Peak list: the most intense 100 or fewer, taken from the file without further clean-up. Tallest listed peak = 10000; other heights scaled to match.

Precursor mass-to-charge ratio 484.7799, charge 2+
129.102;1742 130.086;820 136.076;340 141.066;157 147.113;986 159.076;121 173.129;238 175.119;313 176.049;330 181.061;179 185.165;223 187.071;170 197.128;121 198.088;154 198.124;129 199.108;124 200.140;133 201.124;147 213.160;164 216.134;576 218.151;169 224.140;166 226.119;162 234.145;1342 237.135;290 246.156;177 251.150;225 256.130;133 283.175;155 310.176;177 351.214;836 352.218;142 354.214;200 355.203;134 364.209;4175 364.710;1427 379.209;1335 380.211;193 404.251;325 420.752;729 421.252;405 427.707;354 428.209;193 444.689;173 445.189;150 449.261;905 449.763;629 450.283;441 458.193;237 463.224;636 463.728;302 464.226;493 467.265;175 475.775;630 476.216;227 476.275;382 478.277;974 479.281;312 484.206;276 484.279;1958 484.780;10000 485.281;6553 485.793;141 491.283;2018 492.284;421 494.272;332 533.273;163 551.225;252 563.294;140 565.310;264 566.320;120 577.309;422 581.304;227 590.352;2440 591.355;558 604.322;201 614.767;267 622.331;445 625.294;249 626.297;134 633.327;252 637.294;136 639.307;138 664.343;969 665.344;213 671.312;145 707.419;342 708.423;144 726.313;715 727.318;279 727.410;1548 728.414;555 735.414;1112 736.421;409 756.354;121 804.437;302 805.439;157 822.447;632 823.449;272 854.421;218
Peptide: AGLHVSGLSK, probability 0.99
Mods: none | Precursor error: +0.2 ppm | Measured neutral mass: 967.545 Da
Ion assignments: 129.102 = y1-H2O+; 130.086 = y1-NH3+; 147.113 = y1+; 173.129 = int. LS-CO; 201.124 = int. LS; 216.134 = y2-H2O+; 224.140 = b3-H2O+; 234.145 = y2+; 237.135 = int. HV; 251.150 = int. LH; 351.214 = a4+; 352.218 = a4+ isotope; 355.203 = y7-H2O++; 364.209 = y7++; 364.710 = y7++ isotope; 379.209 = b4+; 380.211 = b4+ isotope; 404.251 = y4+; 420.752 = y8++; 421.252 = y8++ isotope; 449.261 = y9++; 449.763 = y9++ isotope; 450.283 = a5+; 475.775 = precursor-H2O++; 476.275 = precursor-H2O++ isotope; 478.277 = b5+; 479.281 = b5+ isotope; 484.780 = precursor++; 485.281 = precursor++ isotope; 491.283 = y5+; 492.284 = y5+ isotope; 565.310 = b6+; 590.352 = y6+; 591.355 = y6+ isotope; 604.322 = b7-H2O+; 622.331 = b7+; 707.419 = a8+; 708.423 = a8+ isotope; 727.410 = y7+; 728.414 = y7+ isotope; 735.414 = b8+; 736.421 = b8+ isotope; 804.437 = b9-H2O+; 805.439 = b9-H2O+ isotope; 822.447 = b9+; 823.449 = b9+ isotope

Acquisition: Source organism: Dehalococcoides mccartyi CBDB1. Sample conditions: strain: CBDB1; material: cells; medium: carbonate-buffered synthetic medium with acetate, hydrogen and 1,2,3-trichlorobenzene. Digestion of the proteins employed trypsin.